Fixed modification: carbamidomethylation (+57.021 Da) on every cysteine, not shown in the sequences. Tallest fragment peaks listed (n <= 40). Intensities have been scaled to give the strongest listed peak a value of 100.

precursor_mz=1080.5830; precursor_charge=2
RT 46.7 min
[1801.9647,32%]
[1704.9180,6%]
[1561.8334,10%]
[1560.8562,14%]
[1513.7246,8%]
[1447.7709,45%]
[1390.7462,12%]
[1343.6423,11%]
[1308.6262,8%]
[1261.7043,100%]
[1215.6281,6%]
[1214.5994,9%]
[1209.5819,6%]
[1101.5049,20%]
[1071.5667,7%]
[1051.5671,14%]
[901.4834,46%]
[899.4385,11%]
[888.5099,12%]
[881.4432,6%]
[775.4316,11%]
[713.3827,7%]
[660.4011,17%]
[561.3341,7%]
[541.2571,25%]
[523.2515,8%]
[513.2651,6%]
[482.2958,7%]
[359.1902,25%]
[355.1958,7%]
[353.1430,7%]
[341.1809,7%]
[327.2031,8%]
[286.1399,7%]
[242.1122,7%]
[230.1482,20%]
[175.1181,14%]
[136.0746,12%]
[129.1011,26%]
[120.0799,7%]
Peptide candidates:
#1 TKEPGSLGEPLYLDVATTLR	0.99
Molecular formula: C96H158N24O32
Monoisotopic mass: 2159.1474 Da
Bonds covered: 14 of 19
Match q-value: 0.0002
Matched peaks: immonium Y (136.0746); y1 (175.1181); b2 (230.1482); internal-PGS (242.1122); internal-DVA (286.1399); b3-H2O (341.1809); internal-KEP (355.1958); b3 (359.1902); b5 (513.2651); internal-PGSLGE (541.2571); y5 (561.3341); y6 (660.4011); b7 (713.3827); y7 (775.4316); b9-H2O (881.4432); y8 (888.5099); b9 (899.4385); y17++ (901.4834); y9 (1051.5671); prec-H2O++ (1071.5667); y11 (1261.7043); y12 (1390.7462); y13 (1447.7709); y14 (1560.8562); y16 (1704.9180); y17 (1801.9647)

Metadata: Recorded for this sample: organism: human gut metagenome; material: feces (ex vivo cultured gut microbiota). Digestion was done with trypsin. Mass spectrometer: Orbitrap Exploris 480. Fragmentation method: HCD.